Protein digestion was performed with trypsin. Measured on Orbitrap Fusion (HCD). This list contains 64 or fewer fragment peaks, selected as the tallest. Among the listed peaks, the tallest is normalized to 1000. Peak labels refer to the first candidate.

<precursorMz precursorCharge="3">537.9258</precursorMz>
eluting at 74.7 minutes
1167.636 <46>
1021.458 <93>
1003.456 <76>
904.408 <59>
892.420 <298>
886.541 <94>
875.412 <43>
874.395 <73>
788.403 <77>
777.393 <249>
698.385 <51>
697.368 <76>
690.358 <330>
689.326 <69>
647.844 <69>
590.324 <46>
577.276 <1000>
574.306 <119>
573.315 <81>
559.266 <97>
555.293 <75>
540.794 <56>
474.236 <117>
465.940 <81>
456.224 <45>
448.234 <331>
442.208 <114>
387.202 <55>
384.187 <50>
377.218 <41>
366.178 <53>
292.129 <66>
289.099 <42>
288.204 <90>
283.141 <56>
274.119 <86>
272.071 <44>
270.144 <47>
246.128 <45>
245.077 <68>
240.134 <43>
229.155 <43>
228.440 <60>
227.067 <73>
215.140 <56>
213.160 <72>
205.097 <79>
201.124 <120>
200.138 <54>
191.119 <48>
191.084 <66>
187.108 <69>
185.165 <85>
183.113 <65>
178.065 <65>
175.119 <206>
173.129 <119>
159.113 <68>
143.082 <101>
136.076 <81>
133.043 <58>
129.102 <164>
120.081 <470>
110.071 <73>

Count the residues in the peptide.
Residue count: 14.

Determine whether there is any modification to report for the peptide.
Affirmative: carbamidomethylation on C12.

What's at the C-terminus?
That is arginine (R).

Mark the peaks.
y1 +R	175.119
y2 +L	288.204
y3 +C(+57.02)	448.234
y4 +E	577.276
y5 +L	690.358
y6 +S	777.393
y7 +D	892.420
y8 +E	1021.458
b2 +FG	205.097
b3 +S	292.129
y4-H2O	559.266
y8-H2O	1003.456
b3-H2O	274.119
b4-H2O	387.202
b5-H2O	474.236
b9-H2O	904.408
internal SV-CO	159.113
internal SL-CO	173.129
internal SL-H2O	183.113
internal SV	187.108
internal SL	201.124
internal ED-H2O	227.067
internal ED	245.077
immonium F	120.081
immonium C(cam)	133.043

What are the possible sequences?
FGSLSVEDSLEC(+57.02)LR
Certainty: very high, 99%

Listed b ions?
b2 and b3.

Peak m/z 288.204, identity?
The peak at m/z 288.204 belongs to y2, i.e. the last 2 residues (LR), charge 1+.